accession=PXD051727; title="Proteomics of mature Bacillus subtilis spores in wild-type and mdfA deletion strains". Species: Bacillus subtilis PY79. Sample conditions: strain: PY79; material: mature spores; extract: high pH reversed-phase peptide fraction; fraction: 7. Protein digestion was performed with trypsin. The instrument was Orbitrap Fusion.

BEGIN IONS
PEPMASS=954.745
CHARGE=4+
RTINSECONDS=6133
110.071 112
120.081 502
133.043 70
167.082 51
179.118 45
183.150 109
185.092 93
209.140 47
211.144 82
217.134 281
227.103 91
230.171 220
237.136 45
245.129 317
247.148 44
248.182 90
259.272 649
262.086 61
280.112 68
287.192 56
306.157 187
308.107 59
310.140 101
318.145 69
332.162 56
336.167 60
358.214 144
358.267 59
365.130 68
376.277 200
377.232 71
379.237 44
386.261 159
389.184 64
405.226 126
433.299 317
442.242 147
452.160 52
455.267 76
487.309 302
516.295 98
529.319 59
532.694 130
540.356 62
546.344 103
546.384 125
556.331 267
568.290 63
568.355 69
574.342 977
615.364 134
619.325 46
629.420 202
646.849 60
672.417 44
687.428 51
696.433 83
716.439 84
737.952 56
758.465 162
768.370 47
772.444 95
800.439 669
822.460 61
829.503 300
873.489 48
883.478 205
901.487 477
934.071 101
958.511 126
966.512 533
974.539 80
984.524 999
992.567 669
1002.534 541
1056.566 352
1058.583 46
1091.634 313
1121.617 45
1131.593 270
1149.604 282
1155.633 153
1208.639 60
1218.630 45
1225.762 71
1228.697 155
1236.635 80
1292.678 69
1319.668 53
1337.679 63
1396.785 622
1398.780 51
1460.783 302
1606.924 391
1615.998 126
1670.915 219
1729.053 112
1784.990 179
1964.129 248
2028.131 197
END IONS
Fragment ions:
| m/z | ion |
|---|---|
| 984.524 | b8-H2O |
| 574.342 | b4 |
| 800.439 | b6 |
| 992.567 | y7-CH4SO |
| 1396.785 | y11-CH4SO |
| 1002.534 | b8 |
| 120.081 | imm F |
| 901.487 | b7 |
| 1606.924 | y13-CH4SO |
| 1056.566 | y7 |
| 245.129 | int(PF) |
| 433.299 | y2 |
| 1091.634 | y8-CH4SO |
| 1460.783 | y11 |
| 487.309 | b3 |
| 829.503 | y6-CH4SO |
| 1149.604 | b9 |
| 217.134 | int(PF-CO) |
| 1131.593 | b9-H2O |
| 556.331 | b4-H2O |
| 1964.129 | y16-CH4SO |
| 230.171 | whole tag |
| 1670.915 | y13 |
| 883.478 | b7-H2O |
| 629.420 | y4-CH4SO |
| 376.277 | y1 |
| 2028.131 | y16 |
| 306.157 | int(PAH) |
| 758.465 | y5-CH4SO |
| 386.261 | b2 |
| 1228.697 | y9-CH4SO |
| 1155.633 | y8 |
| 358.214 | int(PFL) |
| 615.364 | int(PLPAHV) |
| 405.226 | int(PAHV) |
| 546.384 | y3 |
| 110.071 | imm H |
| 183.150 | int(LP-CO) |
| 546.344 | a4 |
| 516.295 | int(PLPAH) |
| 772.444 | a6 |
| 185.092 | int(SP) |
| 227.103 | int(PE) |
| 211.144 | int(LP) |
| 974.539 | a8 |
| 1236.635 | b10 |
| 455.267 | int(PFLP) |
| 133.043 | imm C(cam) |
| 568.355 | int(PFLPL) |
| 365.130 | int(C[Carbamidomethyl]FG) |
| 280.112 | int(C[Carbamidomethyl]F-CO) |
| 389.184 | int(FGSP) |
| 568.290 | int(PAHVY) |
| 1337.679 | b11 |
| 822.460 | y5 |
| 262.086 | int(TC[Carbamidomethyl]) |
| 1208.639 | a10 |
| 646.849 | y9 2+ |
| 308.107 | int(C[Carbamidomethyl]F) |
| 358.267 | a2 |
| 287.192 | b1 |
| 332.162 | int(SPF) |
| 1319.668 | b11-H2O |
| 452.160 | int(C[Carbamidomethyl]FGS) |
| 167.082 | int(SP-H2O) |
| 873.489 | a7 |
| 209.140 | int(HV-CO) |
| 237.136 | int(HV) |
| 1218.630 | b10-H2O |
| 379.237 | int(PLPA) |
Assignment: [TMT6plex]-GVTSPETTFSTC[Carbamidomethyl]FGSPFLPLPAHVYAEM[Oxidation]LGK[TMT6plex] (very high)
Chemical formula: C169[13C]8H269N37[15N]2O50S2 | Matched intensity: 81% | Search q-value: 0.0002 | Protein's organism: Bacillus subtilis | Measured neutral mass: 3814.951 Da